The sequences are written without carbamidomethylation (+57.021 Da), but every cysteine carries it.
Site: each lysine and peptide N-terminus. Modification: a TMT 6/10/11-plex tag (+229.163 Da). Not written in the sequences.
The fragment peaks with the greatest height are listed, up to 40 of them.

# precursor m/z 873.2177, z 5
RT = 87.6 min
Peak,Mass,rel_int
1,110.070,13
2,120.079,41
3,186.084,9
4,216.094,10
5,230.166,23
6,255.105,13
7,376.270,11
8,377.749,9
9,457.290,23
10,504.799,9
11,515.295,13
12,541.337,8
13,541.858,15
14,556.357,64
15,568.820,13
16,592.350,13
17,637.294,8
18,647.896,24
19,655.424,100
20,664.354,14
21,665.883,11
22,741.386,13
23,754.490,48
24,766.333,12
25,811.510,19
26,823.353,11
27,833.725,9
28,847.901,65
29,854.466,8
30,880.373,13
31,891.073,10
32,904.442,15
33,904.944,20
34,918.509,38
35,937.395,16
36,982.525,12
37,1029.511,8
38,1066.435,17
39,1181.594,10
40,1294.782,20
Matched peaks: 376.27 (y1), 664.35 (y3), 568.82 (y5++), 847.90 (y10++), 904.44 (y11++), 1029.51 (y13++), 457.29 (b2), 556.36 (b3), 655.42 (b4), 754.49 (b5), 811.51 (b6), 186.08 (internal GQ), 216.09 (internal QS), 110.07 (imm. H), 120.08 (imm. F), 230.17 (tag ion), 904.94 (y11++ isotope)
Top candidate: NLVVVGQSAFADFDGDGHMDHLLPGCEDKDCQK
Chance of being right: 90%
Modifications: only the fixed ones
Elemental formula: C179[13C]12H296N47[15N]3O60S3
Intensity explained: 61%
Measured neutral mass: 4361.052 Da

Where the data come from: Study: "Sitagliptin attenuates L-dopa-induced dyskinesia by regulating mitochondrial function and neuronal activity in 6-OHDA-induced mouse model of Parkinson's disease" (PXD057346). Sample from Mus musculus. Experimental condition: run type: fraction series; material: striatum; mixed conditions: vehicle + L-dopa and sitagliptin + L-dopa; fraction: fraction 01. Proteins were digested with trypsin. These are HCD spectra acquired on Orbitrap Exploris 240.